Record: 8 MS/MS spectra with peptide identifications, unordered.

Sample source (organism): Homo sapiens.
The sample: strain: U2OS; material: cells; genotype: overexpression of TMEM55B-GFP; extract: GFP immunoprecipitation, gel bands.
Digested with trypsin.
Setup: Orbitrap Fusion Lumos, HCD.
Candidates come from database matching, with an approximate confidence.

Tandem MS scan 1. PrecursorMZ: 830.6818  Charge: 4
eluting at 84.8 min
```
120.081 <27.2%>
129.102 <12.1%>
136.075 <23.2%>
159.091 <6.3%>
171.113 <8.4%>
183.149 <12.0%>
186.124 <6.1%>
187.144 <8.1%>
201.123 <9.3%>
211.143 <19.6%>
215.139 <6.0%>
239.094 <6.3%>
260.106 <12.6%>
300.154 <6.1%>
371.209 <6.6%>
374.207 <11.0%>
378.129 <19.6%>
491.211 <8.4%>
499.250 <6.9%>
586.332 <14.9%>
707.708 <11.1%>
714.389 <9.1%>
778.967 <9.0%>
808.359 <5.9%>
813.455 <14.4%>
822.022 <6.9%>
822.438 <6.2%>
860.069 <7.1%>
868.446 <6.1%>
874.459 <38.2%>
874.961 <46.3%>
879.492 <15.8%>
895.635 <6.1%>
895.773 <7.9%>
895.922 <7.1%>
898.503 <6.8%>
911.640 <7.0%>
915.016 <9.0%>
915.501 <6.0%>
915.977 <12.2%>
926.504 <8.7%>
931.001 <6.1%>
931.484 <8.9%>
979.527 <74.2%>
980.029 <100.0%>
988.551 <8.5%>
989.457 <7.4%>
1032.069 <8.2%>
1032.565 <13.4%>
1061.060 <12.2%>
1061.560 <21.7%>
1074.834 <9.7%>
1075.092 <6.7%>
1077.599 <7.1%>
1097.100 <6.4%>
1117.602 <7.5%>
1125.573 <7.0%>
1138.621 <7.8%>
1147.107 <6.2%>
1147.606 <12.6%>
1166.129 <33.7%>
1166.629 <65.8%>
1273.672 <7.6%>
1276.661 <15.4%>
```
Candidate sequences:
1) DDFLGQVDVPLYPLPTENPRLERPYTFK (90%)
Cleavages seen: 8 of 27
Fragment assignments: immonium F 120.081; y1-H2O 129.102; immonium Y 136.075; internal-PLY 374.207; b3 378.129; b4 491.211; y17+++ 707.708; y14++ 874.459; y14++ iso1 874.961; y15++ 931.001; y16++ 979.527; y16++ iso1 980.029; b9 989.457; y17++ 1061.060; y17++ iso1 1061.560; y18++ 1117.602; y19++ 1166.129; y19++ iso1 1166.629

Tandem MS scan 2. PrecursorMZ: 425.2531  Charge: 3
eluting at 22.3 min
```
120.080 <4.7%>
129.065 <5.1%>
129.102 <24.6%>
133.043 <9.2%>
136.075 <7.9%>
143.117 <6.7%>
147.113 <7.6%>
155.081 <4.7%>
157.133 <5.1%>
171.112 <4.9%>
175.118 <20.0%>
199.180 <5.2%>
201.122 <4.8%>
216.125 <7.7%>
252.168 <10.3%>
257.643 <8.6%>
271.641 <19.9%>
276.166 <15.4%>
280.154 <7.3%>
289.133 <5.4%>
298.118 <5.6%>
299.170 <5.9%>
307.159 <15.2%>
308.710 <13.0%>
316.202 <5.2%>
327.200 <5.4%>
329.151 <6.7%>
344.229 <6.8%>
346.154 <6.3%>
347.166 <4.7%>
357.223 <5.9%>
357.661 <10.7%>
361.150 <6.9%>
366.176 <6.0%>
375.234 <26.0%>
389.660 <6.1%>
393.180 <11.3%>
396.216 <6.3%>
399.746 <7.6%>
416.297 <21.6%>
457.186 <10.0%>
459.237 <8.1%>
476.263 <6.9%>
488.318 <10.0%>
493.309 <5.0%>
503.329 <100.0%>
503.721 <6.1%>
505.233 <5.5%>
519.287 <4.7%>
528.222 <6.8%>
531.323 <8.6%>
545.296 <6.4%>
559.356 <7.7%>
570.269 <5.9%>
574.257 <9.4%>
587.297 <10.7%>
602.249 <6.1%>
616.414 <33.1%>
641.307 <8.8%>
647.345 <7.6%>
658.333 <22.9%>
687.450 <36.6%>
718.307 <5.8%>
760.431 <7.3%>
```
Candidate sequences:
1) C[+57.0215]KGLQALSLRK (99%)
Cleavages seen: 8 of 10
Fragment assignments: y1-H2O 129.102; a1 133.043; internal-GL-CO 143.117; y1 147.113; internal-GL 171.112; internal-LS 201.122; y4++ 252.168; b2 289.133; internal-GLQ 299.170; y5++ 308.710; y6++ 344.229; b3 346.154; internal-SLR 357.223; y7-NH3++ 399.746; y3 416.297; b4 459.237; y9++ 493.309; y4 503.329; b5-NH3 570.269; b5 587.297; y5 616.414; b6-NH3 641.307; b6 658.333; y6 687.450

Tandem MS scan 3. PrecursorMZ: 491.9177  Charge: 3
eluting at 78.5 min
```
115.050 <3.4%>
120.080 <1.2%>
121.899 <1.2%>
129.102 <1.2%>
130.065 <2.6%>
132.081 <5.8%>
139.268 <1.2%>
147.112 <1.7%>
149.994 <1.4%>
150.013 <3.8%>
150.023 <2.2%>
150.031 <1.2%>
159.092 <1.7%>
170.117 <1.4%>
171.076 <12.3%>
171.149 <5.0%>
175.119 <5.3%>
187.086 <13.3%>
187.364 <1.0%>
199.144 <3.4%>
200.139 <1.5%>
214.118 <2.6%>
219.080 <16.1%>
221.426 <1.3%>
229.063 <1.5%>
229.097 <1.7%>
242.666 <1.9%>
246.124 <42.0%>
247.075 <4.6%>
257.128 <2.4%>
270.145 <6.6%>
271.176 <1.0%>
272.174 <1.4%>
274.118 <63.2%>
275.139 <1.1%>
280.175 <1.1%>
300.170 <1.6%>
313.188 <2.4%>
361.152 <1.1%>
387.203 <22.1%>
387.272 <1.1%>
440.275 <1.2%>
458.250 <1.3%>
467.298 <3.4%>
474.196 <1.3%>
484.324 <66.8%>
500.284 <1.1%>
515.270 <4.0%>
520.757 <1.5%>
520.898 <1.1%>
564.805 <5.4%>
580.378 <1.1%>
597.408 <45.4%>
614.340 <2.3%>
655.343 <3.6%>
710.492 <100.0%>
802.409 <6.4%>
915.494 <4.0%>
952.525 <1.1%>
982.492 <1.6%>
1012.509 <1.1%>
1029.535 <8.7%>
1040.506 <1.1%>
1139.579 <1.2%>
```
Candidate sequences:
1) DMVVNLFHELEK (90%)
Cleavages seen: 7 of 11
Fragment assignments: immonium F 120.080; y1-H2O 129.102; y1 147.112; a2 219.080; b2-H2O 229.063; b2 247.075; y7++ 458.250; y8++ 515.270; y9++ 564.805; y10++ 614.340; y5 655.343; y6 802.409; y7 915.494; y8-NH3 1012.509; y8 1029.535

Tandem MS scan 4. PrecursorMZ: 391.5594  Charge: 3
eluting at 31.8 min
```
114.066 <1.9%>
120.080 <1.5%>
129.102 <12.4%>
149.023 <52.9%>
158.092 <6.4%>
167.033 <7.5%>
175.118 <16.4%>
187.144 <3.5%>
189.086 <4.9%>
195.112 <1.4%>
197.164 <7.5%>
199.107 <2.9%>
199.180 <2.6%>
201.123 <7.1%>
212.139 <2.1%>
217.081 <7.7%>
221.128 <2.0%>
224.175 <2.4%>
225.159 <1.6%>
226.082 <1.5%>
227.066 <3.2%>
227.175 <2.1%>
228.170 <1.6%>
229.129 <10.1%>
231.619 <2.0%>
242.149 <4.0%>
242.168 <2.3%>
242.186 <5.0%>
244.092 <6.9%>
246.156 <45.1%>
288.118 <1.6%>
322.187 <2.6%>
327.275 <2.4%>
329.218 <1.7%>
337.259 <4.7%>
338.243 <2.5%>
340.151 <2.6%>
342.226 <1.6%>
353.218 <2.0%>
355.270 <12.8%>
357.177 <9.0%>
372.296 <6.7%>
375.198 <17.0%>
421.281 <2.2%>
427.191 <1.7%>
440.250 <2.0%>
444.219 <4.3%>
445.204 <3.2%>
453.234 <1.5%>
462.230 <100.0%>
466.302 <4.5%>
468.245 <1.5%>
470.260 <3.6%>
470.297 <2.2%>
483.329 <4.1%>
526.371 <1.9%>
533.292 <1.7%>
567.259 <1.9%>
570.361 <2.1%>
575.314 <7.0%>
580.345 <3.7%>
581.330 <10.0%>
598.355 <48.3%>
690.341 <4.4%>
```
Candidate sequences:
1) KLLQDISEAR (99%)
Cleavages seen: 8 of 9
Fragment assignments: y1-NH3 158.092; y1 175.118; internal-SE-CO 189.086; internal-LL-CO 199.180; internal-IS 201.123; internal-SE 217.081; b2-H2O 224.175; b2-NH3 225.159; internal-LL 227.175; y2-NH3 229.129; y4++ 231.619; internal-LQ 242.149; b4++ 242.168; b2 242.186; internal-QD 244.092; y2 246.156; internal-SEA 288.118; a3 327.275; b3-H2O 337.259; b3-NH3 338.243; b3 355.270; internal-LQD 357.177; y3 375.198; y4-H2O 444.219; y4-NH3 445.204; y4 462.230; b4-NH3 466.302; internal-LLQD 470.260; b4 483.329; a5 570.361; y5 575.314; b5-H2O 580.345; b5-NH3 581.330; b5 598.355; y6 690.341

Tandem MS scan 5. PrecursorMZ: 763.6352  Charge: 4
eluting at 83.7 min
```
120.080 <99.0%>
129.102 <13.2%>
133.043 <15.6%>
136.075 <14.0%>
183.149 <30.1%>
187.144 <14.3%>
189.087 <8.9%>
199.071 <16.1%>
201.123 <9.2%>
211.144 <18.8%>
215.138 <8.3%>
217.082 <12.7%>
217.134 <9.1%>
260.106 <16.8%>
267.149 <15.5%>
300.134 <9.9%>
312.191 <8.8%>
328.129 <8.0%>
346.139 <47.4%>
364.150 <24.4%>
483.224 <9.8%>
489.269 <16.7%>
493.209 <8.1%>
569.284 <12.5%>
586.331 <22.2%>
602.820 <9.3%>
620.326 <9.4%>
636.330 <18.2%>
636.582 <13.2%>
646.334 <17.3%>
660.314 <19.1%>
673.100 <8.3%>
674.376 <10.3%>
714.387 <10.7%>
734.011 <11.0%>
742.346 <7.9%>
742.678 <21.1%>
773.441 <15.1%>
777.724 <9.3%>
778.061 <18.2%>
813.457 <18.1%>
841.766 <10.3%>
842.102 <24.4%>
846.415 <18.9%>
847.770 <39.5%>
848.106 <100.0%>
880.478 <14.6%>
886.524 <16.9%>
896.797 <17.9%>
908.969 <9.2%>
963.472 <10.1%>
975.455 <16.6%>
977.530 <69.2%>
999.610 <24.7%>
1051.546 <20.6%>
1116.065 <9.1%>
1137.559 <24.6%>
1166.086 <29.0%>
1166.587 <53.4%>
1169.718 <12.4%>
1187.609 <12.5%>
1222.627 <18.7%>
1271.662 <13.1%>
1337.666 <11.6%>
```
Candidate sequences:
1) ESFFPLTEGNLHTIQSLC[+57.0215]PFLSKEEK (90%)
Cleavages seen: 12 of 25
Fragment assignments: immonium F 120.080; y1-H2O 129.102; immonium C(cam) 133.043; internal-PL-CO 183.149; internal-LT-CO 187.144; a2 189.087; b2-H2O 199.071; internal-SL 201.123; internal-PL 211.144; internal-LT 215.138; b2 217.082; y4++ 267.149; internal-PLT 312.191; b3-H2O 346.139; b3 364.150; y8++ 489.269; b4-H2O 493.209; y9++ 569.284; y5 620.326; y20+++ 777.724; y20+++ iso1 778.061; y22+++ 847.770; y22+++ iso1 848.106; y7 880.478; y23+++ 896.797; y15++ 908.969; y8 977.530; y9 1137.559; y20++ 1166.086; y20++ iso1 1166.587; y21++ 1222.627; y11 1337.666

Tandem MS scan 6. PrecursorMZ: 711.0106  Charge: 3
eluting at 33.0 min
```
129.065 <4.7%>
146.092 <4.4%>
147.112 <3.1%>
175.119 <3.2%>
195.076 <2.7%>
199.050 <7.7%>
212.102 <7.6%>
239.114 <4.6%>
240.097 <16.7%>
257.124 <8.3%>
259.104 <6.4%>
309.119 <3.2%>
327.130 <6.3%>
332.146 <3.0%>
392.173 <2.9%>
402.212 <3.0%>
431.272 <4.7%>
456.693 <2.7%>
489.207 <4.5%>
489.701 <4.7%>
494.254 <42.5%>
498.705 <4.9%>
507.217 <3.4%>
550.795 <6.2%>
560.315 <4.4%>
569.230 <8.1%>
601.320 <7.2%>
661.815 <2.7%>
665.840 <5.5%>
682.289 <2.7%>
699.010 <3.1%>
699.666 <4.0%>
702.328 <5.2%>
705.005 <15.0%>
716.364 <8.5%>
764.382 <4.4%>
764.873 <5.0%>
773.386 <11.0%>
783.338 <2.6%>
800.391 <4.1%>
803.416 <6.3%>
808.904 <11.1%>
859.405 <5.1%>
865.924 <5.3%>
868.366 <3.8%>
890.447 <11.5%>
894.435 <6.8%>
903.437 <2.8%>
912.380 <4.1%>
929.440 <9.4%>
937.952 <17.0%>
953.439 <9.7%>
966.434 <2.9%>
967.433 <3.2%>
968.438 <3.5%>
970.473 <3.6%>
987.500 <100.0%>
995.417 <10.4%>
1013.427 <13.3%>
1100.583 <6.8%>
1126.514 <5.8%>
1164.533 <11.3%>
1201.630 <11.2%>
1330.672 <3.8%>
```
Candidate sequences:
1) QQSGNANTETLPSGWEQRK (99%)
Cleavages seen: 15 of 18
Fragment assignments: y1 147.112; b2-H2O 239.114; b2-NH3 240.097; b2 257.124; internal-SGN 259.104; b3-NH3 327.130; internal-TET 332.146; y6++ 402.212; y3 431.272; y8++ 494.254; y9++ 550.795; y4 560.315; b6-NH3 569.230; y10++ 601.320; y11++ 665.840; b7-H2O 682.289; prec-H2O+++ 705.005; y12++ 716.364; y13-H2O++ 764.382; y13-NH3++ 764.873; y13++ 773.386; b8-H2O 783.338; y14-NH3++ 800.391; y6 803.416; y14++ 808.904; y15++ 865.924; y7 890.447; y16++ 894.435; b9-H2O 912.380; y17-NH3++ 929.440; y17++ 937.952; y8-NH3 970.473; y8 987.500; b10-H2O 1013.427; y9 1100.583; b11-H2O 1126.514; y10 1201.630; y11 1330.672

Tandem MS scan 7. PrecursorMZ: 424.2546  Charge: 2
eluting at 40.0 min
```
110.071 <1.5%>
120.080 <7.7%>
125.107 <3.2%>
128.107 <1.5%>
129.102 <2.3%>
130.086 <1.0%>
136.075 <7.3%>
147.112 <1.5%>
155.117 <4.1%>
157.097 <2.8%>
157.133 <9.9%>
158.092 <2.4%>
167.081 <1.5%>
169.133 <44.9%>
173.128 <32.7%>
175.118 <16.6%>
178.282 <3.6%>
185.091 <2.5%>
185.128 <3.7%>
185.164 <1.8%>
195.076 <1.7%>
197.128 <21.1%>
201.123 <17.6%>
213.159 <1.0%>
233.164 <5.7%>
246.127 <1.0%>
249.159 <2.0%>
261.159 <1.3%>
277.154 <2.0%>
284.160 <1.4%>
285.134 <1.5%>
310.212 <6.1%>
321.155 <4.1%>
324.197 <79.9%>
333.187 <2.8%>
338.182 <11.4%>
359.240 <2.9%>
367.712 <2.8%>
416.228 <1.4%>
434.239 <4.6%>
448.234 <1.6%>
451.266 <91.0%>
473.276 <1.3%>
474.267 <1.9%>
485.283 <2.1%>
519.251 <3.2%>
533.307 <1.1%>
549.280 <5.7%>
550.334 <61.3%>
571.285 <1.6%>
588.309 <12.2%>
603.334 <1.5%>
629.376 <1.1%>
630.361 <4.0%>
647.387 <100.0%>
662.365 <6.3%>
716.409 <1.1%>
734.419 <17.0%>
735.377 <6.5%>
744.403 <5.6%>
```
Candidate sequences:
1) LSPVLYR (99%)
Cleavages seen: 6 of 6
Fragment assignments: immonium Y 136.075; internal-SP-CO 157.097; y1-NH3 158.092; internal-SP-H2O 167.081; internal-PV-CO 169.133; a2 173.128; y1 175.118; internal-SP 185.091; internal-VL-CO 185.164; internal-PV 197.128; b2 201.123; internal-VL 213.159; internal-LY-CO 249.159; internal-LY 277.154; internal-SPV 284.160; internal-PVL 310.212; y2-NH3 321.155; y5++ 324.197; y2 338.182; y6++ 367.712; y3-NH3 434.239; y3 451.266; internal-PVLY 473.276; y4-NH3 533.307; y4 550.334; y5-NH3 630.361; y5 647.387; y6-H2O 716.409; y6 734.419

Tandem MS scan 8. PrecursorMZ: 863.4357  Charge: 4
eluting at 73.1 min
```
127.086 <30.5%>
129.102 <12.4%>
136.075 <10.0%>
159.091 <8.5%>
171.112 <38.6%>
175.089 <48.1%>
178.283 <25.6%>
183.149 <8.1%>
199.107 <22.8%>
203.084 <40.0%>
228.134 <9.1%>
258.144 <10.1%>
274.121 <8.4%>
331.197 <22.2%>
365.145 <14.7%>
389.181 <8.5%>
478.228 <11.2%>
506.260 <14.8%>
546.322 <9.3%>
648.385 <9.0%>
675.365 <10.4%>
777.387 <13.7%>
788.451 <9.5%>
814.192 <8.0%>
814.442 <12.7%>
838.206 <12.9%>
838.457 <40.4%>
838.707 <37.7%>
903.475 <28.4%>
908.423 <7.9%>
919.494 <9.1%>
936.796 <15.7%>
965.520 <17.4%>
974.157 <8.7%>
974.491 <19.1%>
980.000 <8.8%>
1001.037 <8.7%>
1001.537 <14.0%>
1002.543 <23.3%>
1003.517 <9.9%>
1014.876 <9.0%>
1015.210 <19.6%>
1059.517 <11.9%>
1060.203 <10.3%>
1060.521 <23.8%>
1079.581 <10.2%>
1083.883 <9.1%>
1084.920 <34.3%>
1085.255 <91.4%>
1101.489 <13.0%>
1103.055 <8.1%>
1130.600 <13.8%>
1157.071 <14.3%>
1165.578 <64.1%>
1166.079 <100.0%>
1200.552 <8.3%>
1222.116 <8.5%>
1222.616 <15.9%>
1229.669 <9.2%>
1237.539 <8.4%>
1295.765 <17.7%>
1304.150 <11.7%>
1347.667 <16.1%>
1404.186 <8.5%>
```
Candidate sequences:
1) AMAGSILNSYIPLDKEGNSMEVQVDIESKPSK (90%)
Cleavages seen: 14 of 31
Fragment assignments: y1-H2O 129.102; immonium Y 136.075; a2 175.089; b2 203.084; internal-GSI 258.144; b3 274.121; y3 331.197; internal-NSY 365.145; internal-LNSY 478.228; y5 546.322; y6 675.365; y21+++ 777.387; y7 788.451; y8 903.475; y26+++ 974.157; y26+++ iso1 974.491; y9 1002.543; y10 1130.600; y21-NH3++ 1157.071; y21++ 1165.578; y21++ iso1 1166.079; y22++ 1222.116; y22++ iso1 1222.616; y11 1229.669; y25++ 1404.186